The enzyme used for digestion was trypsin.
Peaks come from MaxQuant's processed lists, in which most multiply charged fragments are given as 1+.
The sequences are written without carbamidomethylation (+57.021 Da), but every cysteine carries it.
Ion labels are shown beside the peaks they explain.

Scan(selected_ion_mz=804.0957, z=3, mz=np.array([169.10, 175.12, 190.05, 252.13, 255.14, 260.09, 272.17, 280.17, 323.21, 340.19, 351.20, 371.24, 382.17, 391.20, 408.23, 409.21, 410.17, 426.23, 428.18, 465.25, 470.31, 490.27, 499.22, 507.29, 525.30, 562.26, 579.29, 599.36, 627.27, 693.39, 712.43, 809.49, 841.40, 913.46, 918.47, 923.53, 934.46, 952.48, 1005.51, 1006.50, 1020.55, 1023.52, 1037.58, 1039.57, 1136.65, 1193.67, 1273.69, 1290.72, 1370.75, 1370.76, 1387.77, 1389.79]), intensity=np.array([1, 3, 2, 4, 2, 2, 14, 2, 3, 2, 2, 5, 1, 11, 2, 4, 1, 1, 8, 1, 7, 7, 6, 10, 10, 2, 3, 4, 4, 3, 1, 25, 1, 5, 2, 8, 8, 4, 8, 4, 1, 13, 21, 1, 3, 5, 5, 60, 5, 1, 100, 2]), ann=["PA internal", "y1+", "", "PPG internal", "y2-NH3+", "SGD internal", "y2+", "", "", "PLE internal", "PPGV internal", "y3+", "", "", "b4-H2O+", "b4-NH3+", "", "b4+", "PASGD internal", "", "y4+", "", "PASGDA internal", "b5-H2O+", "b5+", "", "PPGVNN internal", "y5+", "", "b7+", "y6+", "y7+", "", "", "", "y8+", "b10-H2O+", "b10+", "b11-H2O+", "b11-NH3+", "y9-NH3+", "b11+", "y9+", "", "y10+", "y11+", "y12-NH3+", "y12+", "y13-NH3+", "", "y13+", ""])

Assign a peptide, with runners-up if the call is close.
QPVTVPASGDAPPGVNNPLEVVPR (high)